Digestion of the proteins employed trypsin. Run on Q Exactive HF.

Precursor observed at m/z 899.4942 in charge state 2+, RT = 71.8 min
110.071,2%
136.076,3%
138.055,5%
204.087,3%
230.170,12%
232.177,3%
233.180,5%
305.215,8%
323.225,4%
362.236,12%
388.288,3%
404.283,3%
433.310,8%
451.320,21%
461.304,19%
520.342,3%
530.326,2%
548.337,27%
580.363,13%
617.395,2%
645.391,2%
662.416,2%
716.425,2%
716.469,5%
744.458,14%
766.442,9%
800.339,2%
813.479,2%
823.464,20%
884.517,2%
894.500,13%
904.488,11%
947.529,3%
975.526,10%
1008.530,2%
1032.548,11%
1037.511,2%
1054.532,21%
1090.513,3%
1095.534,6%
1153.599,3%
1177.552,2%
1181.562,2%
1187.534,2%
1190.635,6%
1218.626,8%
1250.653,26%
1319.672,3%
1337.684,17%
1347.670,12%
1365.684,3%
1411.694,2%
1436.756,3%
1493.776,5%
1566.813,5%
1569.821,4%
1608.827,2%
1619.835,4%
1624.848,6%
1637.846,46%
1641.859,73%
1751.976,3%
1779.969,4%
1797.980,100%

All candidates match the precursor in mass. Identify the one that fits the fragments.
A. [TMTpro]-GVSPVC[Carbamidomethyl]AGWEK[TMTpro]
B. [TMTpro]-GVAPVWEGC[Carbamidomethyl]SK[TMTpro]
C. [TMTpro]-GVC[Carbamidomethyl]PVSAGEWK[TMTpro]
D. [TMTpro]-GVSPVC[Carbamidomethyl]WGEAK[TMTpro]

Selected: A, [TMTpro]-GVSPVC[Carbamidomethyl]AGWEK[TMTpro].

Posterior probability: 99%
Labelled peaks:
mz,ion
451.320,y1
580.363,y2
766.442,y3
823.464,y4
894.500,y5
1054.532,y6
1153.599,y7
1250.653,y8
1337.684,y9
1436.756,y10
362.236,b1
461.304,b2
548.337,b3
645.391,b4
744.458,b5
904.488,b6
975.526,b7
1032.548,b8
1218.626,b9
1347.670,b10
1037.511,y6-NH3
1319.672,y9-H2O
530.326,b3-H2O
433.310,a2
520.342,a3
617.395,a4
947.529,a7
1190.635,a9
1797.980,p
305.215,whole tag